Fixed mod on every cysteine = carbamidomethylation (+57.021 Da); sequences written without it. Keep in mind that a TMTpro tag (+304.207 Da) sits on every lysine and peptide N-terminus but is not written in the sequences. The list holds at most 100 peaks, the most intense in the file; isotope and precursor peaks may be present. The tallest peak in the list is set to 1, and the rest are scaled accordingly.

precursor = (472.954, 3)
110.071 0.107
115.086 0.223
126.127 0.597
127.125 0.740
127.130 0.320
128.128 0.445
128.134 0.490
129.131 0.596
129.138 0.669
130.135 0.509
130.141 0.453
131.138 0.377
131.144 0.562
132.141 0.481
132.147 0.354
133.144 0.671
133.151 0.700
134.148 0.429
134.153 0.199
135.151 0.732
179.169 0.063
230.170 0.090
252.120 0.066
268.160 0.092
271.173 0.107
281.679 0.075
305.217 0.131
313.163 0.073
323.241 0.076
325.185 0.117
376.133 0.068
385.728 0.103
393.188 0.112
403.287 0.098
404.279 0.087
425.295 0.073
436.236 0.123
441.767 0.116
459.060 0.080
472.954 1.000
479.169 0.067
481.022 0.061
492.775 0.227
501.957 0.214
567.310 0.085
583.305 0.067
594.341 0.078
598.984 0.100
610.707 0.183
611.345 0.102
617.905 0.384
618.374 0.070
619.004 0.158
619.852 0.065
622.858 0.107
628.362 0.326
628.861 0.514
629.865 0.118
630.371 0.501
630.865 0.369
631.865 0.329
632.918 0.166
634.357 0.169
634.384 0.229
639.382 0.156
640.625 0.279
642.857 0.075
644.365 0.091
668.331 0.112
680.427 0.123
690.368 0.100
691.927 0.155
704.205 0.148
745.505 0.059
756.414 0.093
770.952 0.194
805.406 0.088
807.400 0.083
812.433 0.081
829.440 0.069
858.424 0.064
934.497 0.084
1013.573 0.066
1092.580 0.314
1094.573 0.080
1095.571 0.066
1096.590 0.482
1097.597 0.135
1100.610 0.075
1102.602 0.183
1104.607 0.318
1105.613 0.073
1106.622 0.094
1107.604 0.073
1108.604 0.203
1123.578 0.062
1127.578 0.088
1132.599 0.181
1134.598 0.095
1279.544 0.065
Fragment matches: 441.767 y5++ | 1013.573 y6 +M | 404.279 b1 +V | 472.954 prec+++ | 126.127 reporter ion | 127.125 reporter ion | 127.130 reporter ion | 128.128 reporter ion | 128.134 reporter ion | 129.131 reporter ion | 129.138 reporter ion | 130.135 reporter ion | 130.141 reporter ion | 131.138 reporter ion | 131.144 reporter ion | 132.141 reporter ion | 132.147 reporter ion | 133.144 reporter ion | 133.151 reporter ion | 134.148 reporter ion | 134.153 reporter ion | 135.151 reporter ion
Leading candidate: VMLGNFK
Confidence: 0.70

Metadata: Taxonomy: Homo sapiens. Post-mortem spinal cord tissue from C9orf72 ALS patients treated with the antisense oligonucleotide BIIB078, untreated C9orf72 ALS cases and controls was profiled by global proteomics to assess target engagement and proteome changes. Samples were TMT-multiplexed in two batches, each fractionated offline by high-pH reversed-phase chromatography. Recorded for this sample: run type: fraction series; material: spinal cord tissue; extract: high-pH reversed-phase peptide fraction; fraction: 25. The digest was prepared with trypsin. Which instrument and fragmentation? Orbitrap Astral and HCD.